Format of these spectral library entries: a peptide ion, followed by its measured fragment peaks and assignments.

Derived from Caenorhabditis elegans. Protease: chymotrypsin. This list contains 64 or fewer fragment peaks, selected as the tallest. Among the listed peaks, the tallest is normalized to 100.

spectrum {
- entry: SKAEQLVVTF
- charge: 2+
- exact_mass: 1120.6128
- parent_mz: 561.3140
MZ, relative abundance, ion
120.081, 44, immonium F
129.102, 28, 
136.076, 11, 
166.087, 90, y1
171.113, 4, 
173.129, 17, int. VT-CO
183.113, 6, int. VT-H2O
183.149, 7, 
198.124, 4, b2-H2O
201.087, 6, int. AE
201.124, 29, int. VT
213.160, 4, int. LV
216.135, 16, b2
221.129, 12, 
226.120, 4, 
228.134, 4, 
240.099, 5, int. EQ-H2O
242.150, 8, int. QL
249.124, 18, y2-H2O
258.109, 10, int. EQ
267.135, 100, y2
287.172, 5, b3
300.192, 4, int. VVT
315.185, 5, 
329.146, 24, int. AEQ
329.182, 8, b6²⁺
339.204, 4, 
341.219, 8, int. QLV
348.193, 10, y3-H2O
353.183, 7, int. EQL-H2O
371.193, 9, int. EQL
386.242, 4, 
414.237, 5, 
416.215, 7, b4
433.241, 4, 
442.231, 21, int. AEQL
452.252, 7, 
470.262, 7, b9-NH3²⁺
497.272, 5, 
511.288, 5, 
513.305, 4, 
527.248, 7, b5-NH3
541.299, 16, 
544.274, 19, b5
579.040, 4, 
598.321, 7, 
622.319, 4, 
625.326, 5, 
629.364, 8, a6
639.347, 9, b6-H2O
643.342, 9, 
653.320, 6, 
657.358, 58, b6
697.390, 4, 
711.406, 9, 
721.372, 4, 
721.389, 5, 
728.432, 12, a7
738.416, 12, b7-H2O
756.427, 53, b7
810.476, 5, 
827.500, 4, a8
837.483, 5, b8-H2O
855.495, 20, b8
}
Certainty: high

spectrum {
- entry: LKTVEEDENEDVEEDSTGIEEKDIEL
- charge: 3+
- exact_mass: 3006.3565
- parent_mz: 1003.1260
MZ, relative abundance, ion
187.108, 11, 
197.129, 32, 
201.123, 20, int. TV
227.067, 14, int. ED-H2O
229.119, 14, int. VE
240.135, 26, 
241.082, 26, int. EE-H2O
242.186, 10, b2
243.134, 100, y2-H2O
244.093, 10, int. EN
245.077, 27, int. ED
259.093, 16, int. EE
261.145, 9, y2
356.110, 22, int. EED-H2O
357.215, 18, int. KDI
358.161, 12, int. VEE
359.121, 17, int. DEN
369.178, 9, 
373.172, 9, int. EKD
374.120, 14, int. EED
442.304, 11, b4
443.142, 10, 
466.195, 10, 
468.245, 12, 
484.205, 27, 
486.256, 22, y8-NH3²⁺
502.215, 16, int. EEKD
571.346, 17, b5
587.306, 9, 
597.290, 15, 
615.299, 29, 
617.352, 24, y5
651.789, 26, b11²⁺
672.320, 26, 
700.391, 17, b6
726.331, 10, 
728.385, 9, y6-H2O
744.343, 12, 
773.370, 11, 
785.406, 10, 
815.417, 28, b7
857.428, 9, y7-H2O
860.400, 15, 
861.275, 10, 
875.438, 18, y7
914.447, 10, 
944.461, 22, b8
975.430, 14, y17²⁺
1045.547, 14, y9
1058.502, 26, b9
1088.500, 9, 
1104.477, 19, 
1187.542, 21, b10
1217.559, 9, 
1233.517, 15, 
1285.557, 17, b11-NH3
1302.572, 83, b11
1317.585, 10, b23²⁺
1318.075, 22, b23²⁺ M+1
1346.608, 11, 
1383.631, 15, b12-H2O
1401.646, 38, b12
1447.601, 9, 
1530.676, 15, b13
}
Certainty: high

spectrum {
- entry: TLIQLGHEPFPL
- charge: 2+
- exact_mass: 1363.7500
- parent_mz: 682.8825
MZ, relative abundance, ion
120.081, 1, immonium F
129.102, 5, 
183.150, 3, 
187.144, 26, a2
195.088, 2, int. GH
197.129, 1, b2-H2O
215.139, 17, b2
229.155, 100, y2
242.150, 4, int. IQ
267.109, 4, int. HE
308.172, 2, int. LGH
324.131, 6, int. GHE
328.224, 3, b3
346.152, 2, 
355.235, 1, int. LIQ
376.224, 2, y3
391.209, 1, 
419.204, 2, 
421.184, 2, int. GHEP
437.215, 7, int. LGHE
438.272, 1, b4-H2O
456.283, 3, b4
473.277, 2, y4
485.236, 2, 
503.247, 2, 
511.231, 2, int. HEPF
520.253, 2, 
521.321, 2, 
534.268, 2, 
540.258, 2, 
547.263, 2, 
548.248, 5, 
549.315, 3, 
565.274, 5, 
568.252, 3, 
584.306, 2, y5-H2O
602.316, 2, y5
618.337, 2, 
626.388, 1, b6
645.301, 2, 
650.364, 2, 
653.340, 1, 
675.361, 2, 
678.358, 8, 
701.384, 2, 
735.452, 5, a7
763.447, 6, b7
764.373, 2, 
775.413, 2, 
788.444, 2, 
792.370, 2, 
796.400, 1, y7
809.393, 3, 
864.495, 3, a8
871.479, 3, 
892.490, 17, b8
909.483, 2, y8
922.479, 5, 
989.543, 5, b9
1019.534, 2, y9-H2O
1020.517, 2, y9-NH3
1108.615, 5, a10
1136.610, 10, b10
1150.628, 2, y10
}
Certainty: high

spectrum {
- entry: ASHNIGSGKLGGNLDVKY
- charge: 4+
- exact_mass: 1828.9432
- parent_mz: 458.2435
MZ, relative abundance, ion
165.055, 11, 
166.086, 31, 
171.113, 7, 
182.081, 18, y1
183.113, 13, 
186.124, 24, 
200.140, 16, 
225.098, 45, 
228.135, 13, int. LGG
228.171, 39, 
229.093, 8, int. GGN
247.108, 21, 
252.110, 34, 
260.115, 16, 
265.119, 35, 
273.156, 8, int. SGK
278.125, 21, b3-H2O
293.150, 20, y2-NH3
295.141, 10, 
296.136, 40, b3
310.177, 100, y2
339.142, 27, int. SHN
342.177, 10, int. LGGN
357.225, 10, 
382.184, 15, a4
385.220, 31, 
392.168, 9, b4-H2O
409.245, 42, y3
410.179, 88, b4
422.176, 11, 
424.231, 26, 
437.215, 9, 
440.179, 7, 
443.262, 17, 
452.226, 9, int. SHNI
467.201, 11, 
470.309, 13, 
478.241, 24, 
495.268, 60, a5
498.304, 13, 
508.253, 22, 
523.263, 31, b5
552.289, 20, 
570.290, 7, 
614.327, 8, 
621.336, 10, 
627.347, 13, 
667.323, 8, b7
671.348, 13, 
682.388, 8, 
741.364, 17, 
784.432, 8, 
822.412, 15, 
842.437, 9, 
848.418, 9, y8-NH3
865.441, 18, y8
950.506, 8, 
978.525, 12, y9
989.528, 14, 
1079.549, 12, b12
1159.562, 17, 
1193.602, 13, b13
1207.643, 11, 
1335.740, 8, 
}
Certainty: high

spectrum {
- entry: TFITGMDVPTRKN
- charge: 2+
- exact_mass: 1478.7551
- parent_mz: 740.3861
MZ, relative abundance, ion
129.102, 11, 
136.076, 6, 
159.076, 4, int. TG
169.098, 5, 
187.144, 7, int. IT-CO
197.129, 5, int. VP
201.124, 5, 
209.092, 6, 
215.139, 15, int. IT
217.100, 5, 
221.129, 100, a2
229.155, 19, 
231.113, 5, b2-H2O
233.165, 5, 
237.087, 6, 
242.113, 5, 
245.096, 7, 
249.124, 76, b2
253.166, 6, 
266.114, 5, 
272.161, 7, int. ITG
294.109, 15, 
328.134, 7, 
344.197, 5, b3-H2O
362.208, 12, b3
395.158, 12, 
405.145, 9, int. TGMD
429.180, 5, 
434.167, 5, 
445.247, 5, b4-H2O
466.278, 4, 
483.305, 12, int. PTRK
509.262, 5, y9²⁺
551.281, 4, 
555.294, 5, 
559.789, 7, y10²⁺
570.256, 4, 
581.823, 4, 
582.375, 10, 
590.830, 7, 
598.334, 21, y5-NH3
604.826, 9, 
615.360, 60, y5
640.346, 16, 
675.865, 6, 
697.402, 23, y6-NH3
714.429, 45, y6
731.915, 14, 
812.427, 6, y7-NH3
829.456, 24, y7
858.410, 6, 
885.468, 8, 
943.476, 5, y8-NH3
960.495, 10, y8
986.510, 9, 
1000.491, 15, y9-NH3
1017.518, 51, y9
1028.540, 7, 
1100.559, 6, y10-H2O
1101.540, 25, y10-NH3
1118.566, 80, y10
1198.650, 11, 
1214.617, 8, y11-NH3
1231.653, 20, y11
}
Certainty: high